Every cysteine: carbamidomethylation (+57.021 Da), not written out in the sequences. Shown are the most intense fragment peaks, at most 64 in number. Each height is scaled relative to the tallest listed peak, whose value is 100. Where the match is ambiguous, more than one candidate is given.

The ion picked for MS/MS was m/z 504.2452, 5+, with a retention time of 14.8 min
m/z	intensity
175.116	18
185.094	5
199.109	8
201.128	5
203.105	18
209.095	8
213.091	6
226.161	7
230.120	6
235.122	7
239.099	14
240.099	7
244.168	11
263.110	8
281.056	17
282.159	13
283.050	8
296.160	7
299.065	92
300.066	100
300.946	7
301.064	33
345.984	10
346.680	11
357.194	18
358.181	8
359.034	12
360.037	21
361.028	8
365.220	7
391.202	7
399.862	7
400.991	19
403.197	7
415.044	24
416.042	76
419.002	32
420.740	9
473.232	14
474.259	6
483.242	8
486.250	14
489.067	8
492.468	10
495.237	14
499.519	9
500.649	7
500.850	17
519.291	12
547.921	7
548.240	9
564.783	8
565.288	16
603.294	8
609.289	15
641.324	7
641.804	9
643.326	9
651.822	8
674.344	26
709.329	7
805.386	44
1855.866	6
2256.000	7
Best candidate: RAEPHTPSSHDAEEDEPLKESR (90%)
Modifications: none | Molecular formula: C103H161N33O41 | Error: +14.6 ppm | Backbone bonds with an ion: 11 of 21 | Source protein: Serine/threonine-protein phosphatase 6 regulatory ankyrin repeat subunit C (ANKRD52, Q8NB46) | Location: 504-525 | Stretches of unproven order: R1-E3, P4-H5, P7-S8, S9-H10, A12-E16, P17-L18
Identified fragments: 674.344 (b6-H2O) | 175.116 (y1) | 357.194 (b3) | 500.850 (prec-H2O^5 isotope) | 609.289 (y16^3) | 473.232 (b9-H2O^2) | 519.291 (y4) | 346.680 (b6^2) | 420.740 (y7-H2O^2) | 651.822 (y11^2) | 365.220 (y6^2) | 391.202 (y3) | 709.329 (y12^2) | 547.921 (y14^3) | 500.649 (prec-H2O^5) | 296.160 (b5^2) | 2256.000 (b20)

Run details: Species sampled: Homo sapiens. Sample conditions: strain: HK-2; material: cells; treatment: sodium oxalate. The peptides come from proteins digested with trypsin. Recorded with HCD fragmentation (instrument: Q Exactive).